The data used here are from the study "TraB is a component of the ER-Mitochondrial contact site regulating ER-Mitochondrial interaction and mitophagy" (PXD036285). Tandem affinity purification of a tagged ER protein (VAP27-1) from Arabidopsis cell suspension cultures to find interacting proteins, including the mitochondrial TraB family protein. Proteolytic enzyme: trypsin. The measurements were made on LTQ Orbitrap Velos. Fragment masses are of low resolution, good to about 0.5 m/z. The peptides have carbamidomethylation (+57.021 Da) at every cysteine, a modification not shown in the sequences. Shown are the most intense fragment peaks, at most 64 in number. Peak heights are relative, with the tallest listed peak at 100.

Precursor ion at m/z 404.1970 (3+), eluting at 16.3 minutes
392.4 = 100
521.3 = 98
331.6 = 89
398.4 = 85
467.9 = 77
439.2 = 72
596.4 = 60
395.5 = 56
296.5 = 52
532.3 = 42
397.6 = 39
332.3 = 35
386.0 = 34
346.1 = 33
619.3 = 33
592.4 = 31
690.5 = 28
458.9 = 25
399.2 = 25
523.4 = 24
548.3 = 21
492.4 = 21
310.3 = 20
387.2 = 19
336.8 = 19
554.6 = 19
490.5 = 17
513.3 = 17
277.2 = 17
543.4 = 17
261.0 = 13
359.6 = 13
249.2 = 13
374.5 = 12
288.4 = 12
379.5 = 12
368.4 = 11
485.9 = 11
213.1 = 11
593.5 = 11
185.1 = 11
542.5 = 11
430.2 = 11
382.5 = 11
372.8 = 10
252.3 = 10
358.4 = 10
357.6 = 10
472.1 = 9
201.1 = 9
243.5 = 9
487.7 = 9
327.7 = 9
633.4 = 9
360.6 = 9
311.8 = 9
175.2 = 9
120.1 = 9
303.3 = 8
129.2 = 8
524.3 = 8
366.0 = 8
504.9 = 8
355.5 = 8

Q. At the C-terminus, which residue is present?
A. Lysine, i.e. K.

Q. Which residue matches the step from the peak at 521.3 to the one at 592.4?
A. Taking the difference yields 71.1, in agreement with alanine (A), residue mass 71.0.

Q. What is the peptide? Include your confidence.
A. FLDNEANM[Oxidation]IK, probability 98%

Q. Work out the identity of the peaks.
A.
* 521.3 = y4
* 592.4 = y5
* 296.5 = y5^2
* 532.3 = y9^2
* 619.3 = b5
* 310.3 = b5^2
* 690.5 = b6
* 346.1 = b6^2
* 129.2 = y1-H2O
* 398.4 = prec-H2O^3
* 120.1 = imm F
* 593.5 = y5 13C

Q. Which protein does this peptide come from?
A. AAA+ ATPase domain-containing protein (AXX17_At1g57190, A0A178W0M4), residues 2 to 11.

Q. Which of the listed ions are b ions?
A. b5 and b6.

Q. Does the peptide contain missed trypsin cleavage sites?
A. No missed cleavages.

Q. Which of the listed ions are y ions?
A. y4, y5 and y9.